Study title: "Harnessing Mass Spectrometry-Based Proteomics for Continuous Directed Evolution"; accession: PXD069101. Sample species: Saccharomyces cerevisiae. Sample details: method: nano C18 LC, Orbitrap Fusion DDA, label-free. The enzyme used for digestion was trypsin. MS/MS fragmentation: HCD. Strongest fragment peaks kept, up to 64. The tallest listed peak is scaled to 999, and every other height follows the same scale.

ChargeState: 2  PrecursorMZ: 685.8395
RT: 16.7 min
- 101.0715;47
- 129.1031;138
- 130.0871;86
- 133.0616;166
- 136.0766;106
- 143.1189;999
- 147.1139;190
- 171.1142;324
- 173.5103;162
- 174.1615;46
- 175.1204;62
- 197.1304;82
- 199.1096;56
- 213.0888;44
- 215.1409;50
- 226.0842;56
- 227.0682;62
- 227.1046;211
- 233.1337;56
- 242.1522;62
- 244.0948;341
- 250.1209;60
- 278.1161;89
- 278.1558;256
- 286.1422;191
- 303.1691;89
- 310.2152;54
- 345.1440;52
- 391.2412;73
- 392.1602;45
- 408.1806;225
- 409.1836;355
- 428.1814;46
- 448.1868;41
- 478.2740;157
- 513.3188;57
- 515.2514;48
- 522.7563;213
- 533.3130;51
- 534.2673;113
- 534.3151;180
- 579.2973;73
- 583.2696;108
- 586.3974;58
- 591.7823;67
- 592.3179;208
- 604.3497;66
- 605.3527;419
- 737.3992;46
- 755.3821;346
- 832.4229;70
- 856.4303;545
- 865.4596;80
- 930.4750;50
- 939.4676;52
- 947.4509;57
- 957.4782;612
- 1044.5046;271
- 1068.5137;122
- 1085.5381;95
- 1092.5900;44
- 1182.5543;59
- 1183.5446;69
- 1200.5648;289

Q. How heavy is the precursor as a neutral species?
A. That works out to 1369.664 Da: (m/z − 1.00728) × 2.

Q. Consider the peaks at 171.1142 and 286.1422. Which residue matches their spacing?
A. A residue mass of 115.0269, that of aspartate (D), matches the observed gap of 115.0280.

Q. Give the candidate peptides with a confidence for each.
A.
* GIDQTTYNSIMK (firm)

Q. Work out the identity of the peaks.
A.
101.0715  imm. Q
129.1031  y1-H2O
130.0871  y1-NH3
136.0766  imm. Y
143.1189  a2
147.1139  y1
171.1142  b2
244.0948  int DQ
250.1209  int YN-CO
278.1161  int YN
278.1558  y2
286.1422  b3
345.1440  int DQT
391.2412  y3
478.2740  y4
515.2514  b5
534.2673  y9-H2O++
591.7823  y10-H2O++
592.3179  y5
755.3821  y6
856.4303  y7
939.4676  y8-H2O
957.4782  y8
1068.5137  y9-NH3
1085.5381  y9
1182.5543  y10-H2O
1183.5446  y10-NH3
1200.5648  y10